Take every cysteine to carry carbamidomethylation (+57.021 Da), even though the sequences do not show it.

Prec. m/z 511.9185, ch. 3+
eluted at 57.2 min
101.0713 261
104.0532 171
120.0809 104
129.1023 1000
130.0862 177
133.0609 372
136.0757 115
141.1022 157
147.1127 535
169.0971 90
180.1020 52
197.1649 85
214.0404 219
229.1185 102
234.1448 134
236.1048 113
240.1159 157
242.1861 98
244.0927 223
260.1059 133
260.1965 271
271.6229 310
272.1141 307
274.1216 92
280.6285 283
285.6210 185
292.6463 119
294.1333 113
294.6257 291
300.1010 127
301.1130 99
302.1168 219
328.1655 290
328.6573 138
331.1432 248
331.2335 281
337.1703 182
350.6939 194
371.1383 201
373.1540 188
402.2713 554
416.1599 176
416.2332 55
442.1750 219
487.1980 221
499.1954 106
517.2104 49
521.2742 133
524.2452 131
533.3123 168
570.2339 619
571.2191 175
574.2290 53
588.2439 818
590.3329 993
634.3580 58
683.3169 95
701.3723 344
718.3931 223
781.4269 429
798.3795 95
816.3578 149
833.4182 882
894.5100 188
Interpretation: APGM[Oxidation]NTIDQGMAALK (very strong, 98%)
Modified residues: oxidation on M4
Calculated monoisotopic mass: 1532.7327 Da
Precursor error: +0.6 ppm
Explained intensity: 62%
Cleavages seen: 12 of 14
From protein: YTH domain-containing family protein 2 (Ythdf2, Q91YT7)
Species: Mus musculus
Peak assignments: 129.10 (y1-H2O), 590.33 (y6), 833.42 (y8), 588.24 (b6), 570.23 (b6-H2O), 402.27 (y4), 147.11 (y1), 331.23 (y3), 260.20 (y2), 101.07 (Imm-Q), 331.14 (internal GMAA), 718.39 (y7), 244.09 (internal DQ), 487.20 (b5), 302.12 (internal PGM[Oxidation]), 373.15 (b4), 130.09 (y1-NH3), 416.16 (internal PGM[Oxidation]N), 571.22 (b6-NH3), 104.05 (Imm-M), 533.31 (y5), 141.10 (a2), 816.36 (b8), 260.11 (internal GMA), 524.25 (b6-CH4SO), 229.12 (internal ID), 301.11 (internal DQG), 242.19 (y2-H2O), 274.12 (internal MAA), 169.10 (b2), 517.21 (internal PGM[Oxidation]NT)

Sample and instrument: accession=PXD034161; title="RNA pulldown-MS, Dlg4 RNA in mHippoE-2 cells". Origin (species): Mus musculus. Sample conditions: strain: mHippoE-2; material: hippocampal cell line lysate; extract: RNA pulldown, streptavidin-agarose, biotin elution. Protease: trypsin. The measurements were made on Q Exactive HF.